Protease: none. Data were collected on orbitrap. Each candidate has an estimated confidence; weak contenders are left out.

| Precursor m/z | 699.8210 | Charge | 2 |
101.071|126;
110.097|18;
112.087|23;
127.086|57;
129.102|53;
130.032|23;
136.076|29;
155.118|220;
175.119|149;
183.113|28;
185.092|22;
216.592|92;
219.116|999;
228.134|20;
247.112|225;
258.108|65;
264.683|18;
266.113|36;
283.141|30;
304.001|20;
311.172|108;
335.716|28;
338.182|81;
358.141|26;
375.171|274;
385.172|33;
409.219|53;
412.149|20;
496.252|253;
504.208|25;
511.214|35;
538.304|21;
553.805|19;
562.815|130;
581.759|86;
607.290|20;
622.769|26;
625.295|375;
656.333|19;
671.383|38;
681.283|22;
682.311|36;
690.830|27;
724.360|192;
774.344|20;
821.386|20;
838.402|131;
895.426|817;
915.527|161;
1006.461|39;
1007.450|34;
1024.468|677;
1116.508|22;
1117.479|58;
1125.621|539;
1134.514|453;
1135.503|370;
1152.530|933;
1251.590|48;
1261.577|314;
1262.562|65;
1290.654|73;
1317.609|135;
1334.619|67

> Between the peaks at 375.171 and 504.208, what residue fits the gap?
Here the gap is 129.037, a match for glutamate (E) with its residue mass of 129.043.

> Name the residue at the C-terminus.
Arginine (R)

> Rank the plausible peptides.
M[Oxidation]VQEGNVESAYR 99%

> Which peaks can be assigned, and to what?
a(2): 219.116
y(10): 1152.530
y(8): 895.426
y(9): 1024.468
y(10)-H2O: 1134.514
y(5): 625.295
y(10)-NH3: 1135.503
b(3): 375.171
y(4): 496.252
b(2): 247.112
y(6): 724.360
y(1): 175.119
y(7): 838.402
Q immonium: 101.071
b(3)-CH4SO: 311.172
y(2): 338.182
internal-QE: 258.108
y(3): 409.219
y(11): 1251.590
y(9)-H2O: 1006.461
y(9)-NH3: 1007.450
Y immonium: 136.076
b(2)-CH4SO: 183.113
b(3)-NH3: 358.141
b(4): 504.208
R-NH3 immonium: 112.087
b(7): 774.344
y(7)-NH3: 821.386
y(5)-H2O: 607.290
internal-VQ: 228.134

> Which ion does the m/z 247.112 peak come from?
Assignment for m/z 247.112: b(2), i.e. the first 2 residues (MV), charge 1+.

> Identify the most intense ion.
m/z 219.116 = a(2); the first 2 residues (MV), charge 1+, minus CO.

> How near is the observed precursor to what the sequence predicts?
Calculation gives m/z 699.8195, hence an error of +2.1 ppm.

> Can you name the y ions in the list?
y1, y2, y3, y4, y5, y6, y7, y8, y9, y10 and y11.